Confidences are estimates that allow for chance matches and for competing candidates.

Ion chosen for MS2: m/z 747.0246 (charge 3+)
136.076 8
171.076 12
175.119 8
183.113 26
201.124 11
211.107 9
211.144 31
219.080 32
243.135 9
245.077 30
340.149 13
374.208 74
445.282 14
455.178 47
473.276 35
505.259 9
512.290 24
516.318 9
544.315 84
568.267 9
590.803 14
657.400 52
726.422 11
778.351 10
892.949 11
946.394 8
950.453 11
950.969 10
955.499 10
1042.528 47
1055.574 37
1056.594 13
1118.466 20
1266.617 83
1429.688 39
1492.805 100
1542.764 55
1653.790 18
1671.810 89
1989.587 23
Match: [Gln->pyro-Glu]-QVEDIELYSHSNDTLHSLR (99%)
Elemental formula: C96H147N27O35; Calculated monoisotopic mass: 2238.0553 Da; Mass error: -1.5 ppm; Intensity explained: 49%; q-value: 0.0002; Protein: ubiquitinyl hydrolase 1 (LOC113492721, A0A7E5VD15); Observed mass: 2238.052 Da; Stretches of unproven order: Q1-V2, S9-H10, N12-D13, T14-L15, H16-L18
Interpreted peaks:
136.076,imm(Y)
175.119,y1
183.113,a2
201.124,int(SL)
211.107,b2
243.135,int(IE)
245.077,int(ED)
340.149,b3
455.178,b4
512.290,y4
568.267,b5
726.422,y6
892.949,y15(2+)
950.453,y16(2+)
955.499,y8
1042.528,y9
1266.617,y11
1429.688,y12
1542.764,y13
1653.790,y14-H2O
1671.810,y14

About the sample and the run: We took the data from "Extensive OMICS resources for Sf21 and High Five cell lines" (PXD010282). Species listed for the study: Spodoptera frugiperda and Trichoplusia ni. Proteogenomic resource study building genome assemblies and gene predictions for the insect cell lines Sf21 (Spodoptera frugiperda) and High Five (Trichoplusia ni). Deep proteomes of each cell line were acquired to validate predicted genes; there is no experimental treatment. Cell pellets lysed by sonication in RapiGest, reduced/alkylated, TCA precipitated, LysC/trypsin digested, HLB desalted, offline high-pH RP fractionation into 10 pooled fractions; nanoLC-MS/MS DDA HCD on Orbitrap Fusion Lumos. Conditions of this sample: strain: High Five; material: cells; extract: tryptic peptides, high pH reversed-phase prefractionated; method: MaxQuant Andromeda peak list, HCD FTMS. Digest: trypsin. Fragment peaks have been charge-reduced to 1+ wherever their charge could be determined.